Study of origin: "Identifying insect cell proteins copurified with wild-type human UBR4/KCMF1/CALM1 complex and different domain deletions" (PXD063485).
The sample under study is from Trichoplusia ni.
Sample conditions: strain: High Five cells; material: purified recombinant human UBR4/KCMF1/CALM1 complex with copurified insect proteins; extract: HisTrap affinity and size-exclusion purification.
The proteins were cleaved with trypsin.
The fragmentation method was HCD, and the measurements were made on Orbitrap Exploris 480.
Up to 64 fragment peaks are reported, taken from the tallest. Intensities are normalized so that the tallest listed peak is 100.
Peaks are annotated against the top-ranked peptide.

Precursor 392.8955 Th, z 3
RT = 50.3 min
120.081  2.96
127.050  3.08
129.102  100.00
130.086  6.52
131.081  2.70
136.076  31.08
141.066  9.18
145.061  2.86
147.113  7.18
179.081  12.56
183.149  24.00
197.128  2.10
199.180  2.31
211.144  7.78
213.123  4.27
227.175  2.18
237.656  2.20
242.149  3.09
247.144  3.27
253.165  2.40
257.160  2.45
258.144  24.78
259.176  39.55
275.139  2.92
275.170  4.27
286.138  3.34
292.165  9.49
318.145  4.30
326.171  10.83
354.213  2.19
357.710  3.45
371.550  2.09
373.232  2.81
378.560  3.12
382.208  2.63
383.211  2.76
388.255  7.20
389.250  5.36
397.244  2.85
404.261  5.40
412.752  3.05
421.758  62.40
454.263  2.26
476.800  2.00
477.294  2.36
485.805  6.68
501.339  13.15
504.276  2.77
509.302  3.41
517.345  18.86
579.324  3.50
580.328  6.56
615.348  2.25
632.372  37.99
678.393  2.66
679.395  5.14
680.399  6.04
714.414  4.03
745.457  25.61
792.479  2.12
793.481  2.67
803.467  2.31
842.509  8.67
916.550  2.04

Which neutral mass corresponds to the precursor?
The neutral mass is 1175.665 Da, from (m/z − 1.00728) × 3.

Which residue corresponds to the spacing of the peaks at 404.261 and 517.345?
The residue matching the gap of 113.084 is leucine or isoleucine (L/I), residue mass 113.084.

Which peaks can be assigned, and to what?
147.113 y1, 404.261 y3, 517.345 y4, 259.176 y4 2+, 632.372 y5, 745.457 y6, 373.232 y6 2+, 842.509 y7, 421.758 y7 2+, 485.805 y8 2+, 129.102 y1-H2O, 130.086 y1-NH3, 615.348 y5-NH3, 412.752 y7-H2O 2+, 476.800 y8-H2O 2+, 477.294 y8-NH3 2+, 318.145 b2-NH3, 179.081 a1, 183.149 int PL-CO, 211.144 int PL, 326.171 int PLD, 454.263 int KPLD, 136.076 Y immonium

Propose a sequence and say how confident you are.
[Carbamyl]-YKPLDLRTK [0.85]